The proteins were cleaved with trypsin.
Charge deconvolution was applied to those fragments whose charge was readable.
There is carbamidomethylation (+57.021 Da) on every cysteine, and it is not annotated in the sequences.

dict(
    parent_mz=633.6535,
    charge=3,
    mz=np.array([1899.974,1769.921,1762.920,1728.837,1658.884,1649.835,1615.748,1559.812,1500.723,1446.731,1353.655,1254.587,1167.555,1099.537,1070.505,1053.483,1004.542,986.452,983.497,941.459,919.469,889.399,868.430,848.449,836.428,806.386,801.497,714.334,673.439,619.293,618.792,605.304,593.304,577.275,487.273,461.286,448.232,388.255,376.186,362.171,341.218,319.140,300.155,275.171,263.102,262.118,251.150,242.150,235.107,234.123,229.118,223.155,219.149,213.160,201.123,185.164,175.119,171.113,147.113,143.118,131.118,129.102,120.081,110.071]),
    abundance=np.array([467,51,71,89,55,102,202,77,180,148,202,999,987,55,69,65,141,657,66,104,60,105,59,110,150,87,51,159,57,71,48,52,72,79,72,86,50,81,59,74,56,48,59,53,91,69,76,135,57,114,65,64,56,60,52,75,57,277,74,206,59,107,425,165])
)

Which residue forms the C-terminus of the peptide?
It is arginine (R).

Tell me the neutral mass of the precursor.
The expression (m/z − 1.00728) × 3 evaluates to 1897.939 Da.

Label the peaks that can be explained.
175.119 y1+; 448.232 y3+; 577.275 y4+; 714.334 y5+; 941.459 y7+; 1070.505 y8+; 1167.555 y9+; 1254.587 y10+; 1353.655 y11+; 1500.723 y12+; 1615.748 y13+; 1728.837 y14+; 171.113 b2+; 1053.483 y8-NH3+; 618.792 y10-H2O++; 143.118 a2+; 201.123 LD-CO internal; 223.155 LH-CO internal; 229.118 LD internal; 235.107 DF-CO internal; 251.150 LH internal; 263.102 DF internal; 300.155 ALD internal; 362.171 DFV internal; 376.186 LDF internal; 110.071 imm(H); 120.081 imm(F); 619.293 y10-H2O++ M+1

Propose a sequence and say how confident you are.
VALDFVSPENLHECIR
Estimated probability: 0.99
Alternative assignments: none found